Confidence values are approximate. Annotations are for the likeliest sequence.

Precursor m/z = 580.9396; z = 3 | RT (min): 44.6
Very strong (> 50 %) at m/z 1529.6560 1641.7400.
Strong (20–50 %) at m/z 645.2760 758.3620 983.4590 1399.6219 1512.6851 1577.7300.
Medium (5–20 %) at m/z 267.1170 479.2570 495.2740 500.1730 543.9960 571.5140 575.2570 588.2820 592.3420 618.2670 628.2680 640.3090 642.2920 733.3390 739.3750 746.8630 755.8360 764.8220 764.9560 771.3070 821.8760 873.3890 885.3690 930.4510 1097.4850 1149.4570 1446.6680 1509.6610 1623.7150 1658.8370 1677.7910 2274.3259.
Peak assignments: {"645.28": "y(6)", "758.36": "y(7)", "873.39": "y(8)", "1149.46": "y(10)", "1399.62": "y(12)", "764.82": "y(13)++", "1641.74": "y(14)", "479.26": "b(4)", "592.34": "b(5)", "739.38": "b(6)", "983.46": "b(8)", "628.27": "y(6)-NH3", "755.84": "y(13)-H2O++", "1577.73": "y(14)-CH4SO", "1623.72": "y(14)-H2O", "575.26": "precursor-NH3+++"}
Sequence: VIEHIM[+15.9949]EDLDT[-18.0106]NADK, 35%; else VIEHIM[+15.9949]EDLDTNAD[-18.0106]K, 25%; else VIEHIM[+15.9949]EDLD[-18.0106]TNADK, 25%
Same sequence; the site is what is uncertain.
Source protein: Protein S100-A9 (S100A9, P06702)
Taxon: Homo sapiens
Neutral mass: 1739.797 Da

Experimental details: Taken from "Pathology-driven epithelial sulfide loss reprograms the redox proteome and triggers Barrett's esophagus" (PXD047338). Taxonomy: Homo sapiens. The sample: material: esophageal biopsy. Enzyme: trypsin. Instrument: timsTOF Pro 2.